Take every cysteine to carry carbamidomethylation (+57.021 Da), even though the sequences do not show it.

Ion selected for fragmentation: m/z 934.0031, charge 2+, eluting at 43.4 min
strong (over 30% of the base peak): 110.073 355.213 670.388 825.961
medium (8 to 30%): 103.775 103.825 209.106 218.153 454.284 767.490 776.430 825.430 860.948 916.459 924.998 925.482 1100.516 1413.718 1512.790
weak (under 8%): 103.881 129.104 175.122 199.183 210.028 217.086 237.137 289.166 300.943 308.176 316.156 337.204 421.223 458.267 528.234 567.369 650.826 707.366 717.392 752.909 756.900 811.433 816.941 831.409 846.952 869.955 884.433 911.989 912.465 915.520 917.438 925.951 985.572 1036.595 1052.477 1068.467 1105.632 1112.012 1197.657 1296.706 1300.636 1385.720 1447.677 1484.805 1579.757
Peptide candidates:
1. TDVPDFRPGDTVIVHAK, very strong, 99%
Mods: none; Elemental formula: C83H131N23O26; Calculated monoisotopic mass: 1865.9636 Da; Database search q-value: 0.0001; Protein match: Large ribosomal subunit protein bL19 (rplS, A0A1D2L9U0); Species: Brochothrix thermosphacta; Residues whose order the peaks leave open: T1-D2, P4-D5, F6-R7, P8-D10, T11-V12
Peak identities: 218.153 -> y2; 355.213 -> y3; 454.284 -> y4; 567.369 -> y5; 767.490 -> y7; 1036.595 -> y10; 670.388 -> y12++; 776.430 -> y14++; 825.961 -> y15++; 217.086 -> b2; 316.156 -> b3; 528.234 -> b5; 831.409 -> b7; 1100.516 -> b10; 1300.636 -> b12; 650.826 -> b12++; 1413.718 -> b13; 707.366 -> b13++; 1512.790 -> b14; 756.900 -> b14++; 825.430 -> b15++; 860.948 -> b16++; 129.104 -> y1-H2O; 337.204 -> y3-H2O; 1385.720 -> a13; 1484.805 -> a14; 924.998 -> prec-H2O++; 925.482 -> prec-NH3++; 209.106 -> int. HA; 237.137 -> int. VH; 308.176 -> int. VHA; 110.073 -> immonium H

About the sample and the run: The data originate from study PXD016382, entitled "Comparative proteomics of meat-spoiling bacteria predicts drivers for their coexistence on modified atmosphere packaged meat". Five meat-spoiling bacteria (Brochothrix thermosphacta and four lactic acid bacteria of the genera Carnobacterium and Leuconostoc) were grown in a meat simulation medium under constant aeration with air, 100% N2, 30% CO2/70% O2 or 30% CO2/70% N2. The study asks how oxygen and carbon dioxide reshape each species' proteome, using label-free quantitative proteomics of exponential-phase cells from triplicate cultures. Sample details: material: bacterial cells; medium: meat simulation medium; time: exponential growth phase. Protease used: trypsin. Acquisition: HCD on Q Exactive HF-X.